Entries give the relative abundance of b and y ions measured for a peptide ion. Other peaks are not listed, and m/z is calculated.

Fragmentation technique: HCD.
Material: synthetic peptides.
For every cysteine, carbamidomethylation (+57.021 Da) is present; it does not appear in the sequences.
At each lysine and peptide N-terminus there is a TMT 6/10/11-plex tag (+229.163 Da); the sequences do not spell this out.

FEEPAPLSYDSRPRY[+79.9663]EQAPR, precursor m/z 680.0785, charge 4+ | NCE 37
175.119 5 y1
272.172 6 y2
343.209 2 y3
377.239 7 b1
447.214 9 y10^3
471.267 4 y4
506.281 23 b2
539.911 1 y12^3
548.750 5 y8^2
568.921 3 y13^3
600.310 3 y5
635.324 100 b3
638.967 26 y15^3
670.317 23 y10^2
727.830 5 y11^2
732.377 14 b4
803.414 46 b5
809.362 7 y12^2
852.878 33 y13^2
957.947 29 y15^2
993.465 3 y16^2
1041.991 2 y17^2
1096.494 1 y8

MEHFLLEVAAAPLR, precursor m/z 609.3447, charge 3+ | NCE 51
175.119 23 y1
288.203 1 y2
314.160 30 b3^2
361.211 29 b1
385.256 8 y3
387.694 4 b4^2
444.236 1 b5^2
456.293 4 y4
490.253 100 b2
527.330 6 y5
598.367 9 y6
627.312 47 b3
697.436 5 y7
774.381 4 b4
826.478 3 y8
939.562 1 y9

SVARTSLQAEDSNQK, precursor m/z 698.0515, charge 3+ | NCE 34
252.671 1 y2^2
309.692 2 y3^2
317.202 7 b1
322.208 9 b4^2
353.208 1 y4^2
372.732 4 b5^2
376.276 31 y1
416.271 7 b2
472.790 6 b7^2
487.308 7 b3
504.334 16 y2
510.762 1 y7^2
536.819 25 b8^2
572.338 13 b9^2
618.377 12 y3
636.859 32 b10^2
694.373 100 b11^2
705.409 48 y4
737.889 8 b12^2
794.910 8 b13^2
803.423 4 y12^2
820.436 14 y5
838.942 2 y13^2
858.939 6 b14^2
888.476 3 y14^2
944.573 1 b7
949.479 6 y6
1020.516 7 y7
1072.631 1 b8
1148.574 2 y8

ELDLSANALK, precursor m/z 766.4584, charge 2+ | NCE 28
359.213 32 b1
376.276 42 y1
472.297 24 b2
489.360 16 y2
560.397 15 y3
587.324 100 b3
674.440 17 y4
700.408 28 b4
745.477 19 y5
787.440 16 b5
832.509 31 y6
858.477 11 b6
945.593 70 y7
972.520 13 b7
1043.557 19 b8
1060.620 17 y8
1156.641 20 b9
1173.704 19 y9

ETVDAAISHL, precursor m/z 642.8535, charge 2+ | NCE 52
269.161 22 y2
356.193 3 y3
359.213 41 b1
460.260 33 b2
559.329 12 b3
674.356 100 b4
745.393 29 b5
816.430 9 b6

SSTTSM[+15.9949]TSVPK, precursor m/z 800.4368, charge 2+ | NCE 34
317.202 8 b1
376.276 4 y1
404.234 5 b2
473.328 100 y2
505.282 7 b3
572.397 6 y3
606.330 8 b4
659.429 10 y4
693.362 7 b5
760.477 7 y5
840.397 3 b6
907.512 2 y6
941.445 2 b7
994.544 2 y7
1028.477 6 b8
1127.545 10 b9

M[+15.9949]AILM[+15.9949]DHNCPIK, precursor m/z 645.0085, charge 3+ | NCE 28
293.710 2 y3^2
373.725 4 y4^2
376.276 22 y1
377.206 2 b1
430.747 2 y5^2
448.243 2 b2
489.360 6 y2
499.276 19 y6^2
537.270 17 b7^2
556.790 4 y7^2
561.327 5 b3
586.413 100 y3
594.291 37 b8^2
630.307 3 y8^2
674.306 35 b9^2
674.411 3 b4
686.849 2 y9^2
743.391 1 y10^2
746.443 33 y4
778.910 3 y11^2
821.446 3 b5
860.486 17 y5
936.473 5 b6
1073.532 2 b7

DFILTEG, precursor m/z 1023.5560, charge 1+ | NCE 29
306.130 1 y3
345.197 32 b1
492.266 56 b2
605.350 100 b3
718.434 78 b4
819.481 33 b5
948.524 30 b6

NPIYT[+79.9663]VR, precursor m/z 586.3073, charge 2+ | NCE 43
175.119 96 y1
274.187 34 y2
344.213 100 b1
441.266 26 b2
554.350 47 b3
717.413 11 b4

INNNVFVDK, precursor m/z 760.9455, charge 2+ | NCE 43
343.254 48 b1
376.276 100 y1
457.297 23 b2
491.303 22 y2
571.340 20 b3
590.371 13 y3
685.383 40 b4
737.440 18 y4
784.451 17 b5
836.508 4 y5
931.520 9 b6
950.551 2 y6
1030.588 3 b7
1064.594 1 y7
1145.615 3 b8
1178.637 2 y8

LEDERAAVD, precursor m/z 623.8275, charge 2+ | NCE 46
134.045 2 y1
233.113 7 y2
304.150 1 y3
343.254 27 b1
436.737 22 b5^2
472.297 32 b2
507.775 5 b7^2
531.289 16 y5
587.324 100 b3
660.331 63 y6
716.366 32 b4
775.358 8 y7
904.401 6 y8

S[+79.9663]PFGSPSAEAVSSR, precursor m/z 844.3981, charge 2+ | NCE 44
175.119 100 y1
262.151 28 y2
349.183 28 y3
397.169 63 b1
448.251 18 y4
452.230 3 y9^2
519.289 89 y5
641.290 6 b3
648.331 14 y6
698.311 7 b4
719.368 13 y7
785.343 6 b5
806.400 9 y8
903.453 49 y9
990.485 13 y10
1047.506 33 y11
1194.575 13 y12
1291.628 35 y13

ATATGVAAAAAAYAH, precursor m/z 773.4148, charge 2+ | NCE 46
156.077 100 y1
227.114 22 y2
301.207 14 b1
390.177 2 y3
402.255 15 b2
473.292 12 b3
574.340 11 b4
631.361 49 b5
730.430 28 b6
801.467 18 b7
872.504 9 b8
943.541 6 b9
1014.578 2 b10
1085.615 1 b11

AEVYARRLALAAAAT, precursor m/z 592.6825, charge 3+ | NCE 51
120.066 100 y1
191.103 21 y2
301.207 40 b1
430.250 91 b2
460.264 10 b6^2
517.298 19 y6
529.318 65 b3
538.314 12 b7^2
542.833 5 y11^2
594.856 15 b8^2
630.375 23 b9^2
686.917 20 b10^2
692.382 34 b4
701.419 3 y8
722.435 13 b11^2
757.954 3 b12^2
763.419 17 b5
919.520 5 b6